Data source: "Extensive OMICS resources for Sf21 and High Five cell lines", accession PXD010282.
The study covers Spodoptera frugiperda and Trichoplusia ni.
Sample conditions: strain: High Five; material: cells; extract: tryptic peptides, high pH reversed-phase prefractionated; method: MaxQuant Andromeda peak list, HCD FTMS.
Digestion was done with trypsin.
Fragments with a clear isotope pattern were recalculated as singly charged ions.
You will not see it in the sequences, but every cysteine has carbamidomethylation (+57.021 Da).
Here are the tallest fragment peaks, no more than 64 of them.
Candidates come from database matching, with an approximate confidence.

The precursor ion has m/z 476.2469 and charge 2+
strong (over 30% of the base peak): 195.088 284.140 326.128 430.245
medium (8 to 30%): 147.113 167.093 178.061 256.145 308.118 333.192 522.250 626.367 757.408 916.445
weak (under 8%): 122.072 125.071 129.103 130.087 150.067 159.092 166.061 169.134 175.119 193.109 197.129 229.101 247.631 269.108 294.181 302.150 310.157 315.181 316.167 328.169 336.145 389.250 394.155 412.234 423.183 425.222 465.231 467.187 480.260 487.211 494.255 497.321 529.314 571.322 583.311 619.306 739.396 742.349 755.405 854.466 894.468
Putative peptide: GHMPVPWK - firm, 99%
Theoretical neutral mass: 950.4796 Da
Error: -0.4 ppm
Backbone bonds with an ion: 7 of 7
Precursor neutral mass: 950.479 Da
Stretches of unproven order: none
Identified fragments: 147.113 y1; 333.192 y2; 430.245 y3; 529.314 y4; 626.367 y5; 757.408 y6; 894.468 y7; 195.088 b2; 326.128 b3; 423.183 b4; 522.250 b5; 619.306 b6; 310.157 b6(2+); 129.103 y1-H2O; 130.087 y1-NH3; 315.181 y2-H2O; 316.167 y2-NH3; 412.234 y3-H2O; 308.118 b3-H2O; 167.093 a2; 494.255 a5; 169.134 PV-CO internal; 197.129 PV internal; 229.101 MP internal; 256.145 PW-CO internal; 269.108 HM internal; 284.140 PW internal; 294.181 PVP internal; 328.169 MPV internal; 425.222 MPVP internal; 465.231 HMPV internal; 480.260 PVPW internal; 159.092 immonium W